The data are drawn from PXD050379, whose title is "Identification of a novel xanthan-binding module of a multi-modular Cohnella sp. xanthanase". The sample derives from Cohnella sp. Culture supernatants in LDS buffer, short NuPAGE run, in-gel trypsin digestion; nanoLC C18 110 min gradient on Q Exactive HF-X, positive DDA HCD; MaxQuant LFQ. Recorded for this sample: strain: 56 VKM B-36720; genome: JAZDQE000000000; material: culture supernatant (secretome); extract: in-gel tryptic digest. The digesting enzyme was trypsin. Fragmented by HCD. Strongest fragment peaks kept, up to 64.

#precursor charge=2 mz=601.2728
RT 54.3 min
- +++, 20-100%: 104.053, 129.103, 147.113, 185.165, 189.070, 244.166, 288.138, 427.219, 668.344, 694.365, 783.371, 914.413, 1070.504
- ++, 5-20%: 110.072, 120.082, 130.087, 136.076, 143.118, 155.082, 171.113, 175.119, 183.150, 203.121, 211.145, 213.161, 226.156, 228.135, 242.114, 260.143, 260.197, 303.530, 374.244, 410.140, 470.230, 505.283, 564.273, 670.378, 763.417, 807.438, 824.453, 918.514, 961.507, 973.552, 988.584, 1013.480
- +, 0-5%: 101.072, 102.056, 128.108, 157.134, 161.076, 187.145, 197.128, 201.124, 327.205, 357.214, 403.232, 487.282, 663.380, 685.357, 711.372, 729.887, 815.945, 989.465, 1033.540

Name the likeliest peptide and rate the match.
MGVMDYMNLK, probability 0.90

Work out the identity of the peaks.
{"Imm-M": 104.05, "y1-H2O": 129.10, "y1-NH3": 130.09, "Imm-Y": 136.08, "y1": 147.11, "a2": 161.08, "b2": 189.07, "internal-NL": 228.14, "a3": 260.14, "y2": 260.20, "b3": 288.14, "y3-NH3": 357.21, "y3": 374.24, "internal-MDY": 410.14, "y4": 505.28, "y5": 668.34, "y6": 783.37, "y7": 914.41, "y8": 1013.48, "y9": 1070.50}